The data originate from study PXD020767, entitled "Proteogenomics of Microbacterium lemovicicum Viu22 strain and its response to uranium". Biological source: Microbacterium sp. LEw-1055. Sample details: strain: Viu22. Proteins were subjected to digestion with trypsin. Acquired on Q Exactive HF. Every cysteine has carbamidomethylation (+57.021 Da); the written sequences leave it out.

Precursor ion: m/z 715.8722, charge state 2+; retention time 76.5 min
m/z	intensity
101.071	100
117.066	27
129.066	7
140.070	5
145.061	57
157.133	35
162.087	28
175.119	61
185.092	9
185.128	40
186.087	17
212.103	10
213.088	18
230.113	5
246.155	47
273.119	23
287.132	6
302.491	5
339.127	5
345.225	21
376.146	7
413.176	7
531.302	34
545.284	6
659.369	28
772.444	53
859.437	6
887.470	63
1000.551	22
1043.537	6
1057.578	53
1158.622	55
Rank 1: SGQTGLDLQWVAR
Estimated confidence: 99%
Modified residues: none | Calculated monoisotopic mass: 1429.7314 Da | Error: -1.1 ppm | Bond coverage: 11 of 12 | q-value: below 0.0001 | Precursor neutral mass: 1429.730 Da | Order not shown by the fragments: S1-G2
Peak labels: y(1) 175.119, y(2) 246.155, y(3) 345.225, y(4) 531.302, y(5) 659.369, y(6) 772.444, y(7) 887.470, y(8) 1000.551, y(9) 1057.578, y(10) 1158.622, b(2) 145.061, b(3) 273.119, b(5)-18 413.176, a(2) 117.066, int. GQ 186.087, int. QT-18 212.103, int. QT 230.113, int. GQT 287.132, imm. Q 101.071